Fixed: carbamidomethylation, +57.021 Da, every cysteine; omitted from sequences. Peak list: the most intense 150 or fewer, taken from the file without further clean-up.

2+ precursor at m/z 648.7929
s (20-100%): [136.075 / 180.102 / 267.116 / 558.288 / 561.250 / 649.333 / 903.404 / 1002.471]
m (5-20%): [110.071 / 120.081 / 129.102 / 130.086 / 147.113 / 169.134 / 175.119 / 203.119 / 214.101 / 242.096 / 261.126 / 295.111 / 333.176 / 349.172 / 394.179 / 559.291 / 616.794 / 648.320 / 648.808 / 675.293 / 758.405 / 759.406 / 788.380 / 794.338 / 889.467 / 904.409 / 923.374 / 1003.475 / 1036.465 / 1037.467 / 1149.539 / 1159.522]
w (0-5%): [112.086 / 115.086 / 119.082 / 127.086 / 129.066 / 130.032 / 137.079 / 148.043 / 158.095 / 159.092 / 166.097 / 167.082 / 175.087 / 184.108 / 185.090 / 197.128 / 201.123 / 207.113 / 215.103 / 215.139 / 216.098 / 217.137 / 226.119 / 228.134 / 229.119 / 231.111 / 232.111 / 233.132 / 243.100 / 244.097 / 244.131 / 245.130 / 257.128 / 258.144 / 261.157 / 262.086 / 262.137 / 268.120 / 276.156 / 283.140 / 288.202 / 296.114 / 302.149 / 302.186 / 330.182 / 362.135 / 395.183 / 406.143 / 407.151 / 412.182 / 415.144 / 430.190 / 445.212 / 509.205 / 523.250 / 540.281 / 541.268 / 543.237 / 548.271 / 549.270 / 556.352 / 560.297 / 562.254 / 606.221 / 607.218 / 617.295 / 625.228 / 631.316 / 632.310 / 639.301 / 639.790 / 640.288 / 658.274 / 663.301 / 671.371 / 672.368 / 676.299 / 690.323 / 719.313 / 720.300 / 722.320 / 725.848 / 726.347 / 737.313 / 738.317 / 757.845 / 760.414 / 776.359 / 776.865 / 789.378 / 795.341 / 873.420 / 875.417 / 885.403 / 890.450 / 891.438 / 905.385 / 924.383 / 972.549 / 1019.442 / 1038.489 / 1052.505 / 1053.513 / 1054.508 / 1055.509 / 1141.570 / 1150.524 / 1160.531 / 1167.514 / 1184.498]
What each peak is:
147.113: y1+ +K
262.137: y2+ +D
349.172: y3+ +S
561.250: y5+ +PD
675.293: y6+ +N
788.380: y7+ +L
903.404: y8+ +D
1002.471: y9+ +V
1149.539: y10+ +F
295.111: b2+ +M[+15.9949]F
394.179: b3+ +V
509.205: b4+ +D
129.102: y1-H2O+
130.086: y1-NH3+
244.131: y2-H2O+
543.237: y5-H2O+
231.111: b2-CH4SO+
330.182: b3-CH4SO+
558.288: b5-CH4SO+
267.116: a2+
616.794: precursor-CH4SO++
639.790: precursor-H2O++
415.144: internal PDSD
120.081: imm. F
268.120: a2+ 13C
296.114: b2+ 13C
395.183: b3+ 13C
559.291: b5-CH4SO+ 13C
560.297: b5-CH4SO+ 13C2
562.254: y5+ 13C
617.295: precursor-CH4SO++ 13C
676.299: y6+ 13C
789.378: y7+ 13C
904.409: y8+ 13C
1003.475: y9+ 13C
Peptide call: M[+15.9949]FVDLNPDSDK
Match probability: 99%
Mods: oxidation on M1
Precursor error: +0.7 ppm
Cleavages seen: 9 of 10
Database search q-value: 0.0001
Residues whose order the peaks leave open: P7-D8

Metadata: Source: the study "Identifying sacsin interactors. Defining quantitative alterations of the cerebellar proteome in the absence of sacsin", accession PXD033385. The study covers Homo sapiens and Mus musculus. Sample details: strain: C57BL/6; material: cerebellum; genotype: Sacs knockout; extract: whole tissue lysate (8 M urea); method: Orbitrap Exploris 480. Digest: trypsin. Ion dissociation was performed by HCD.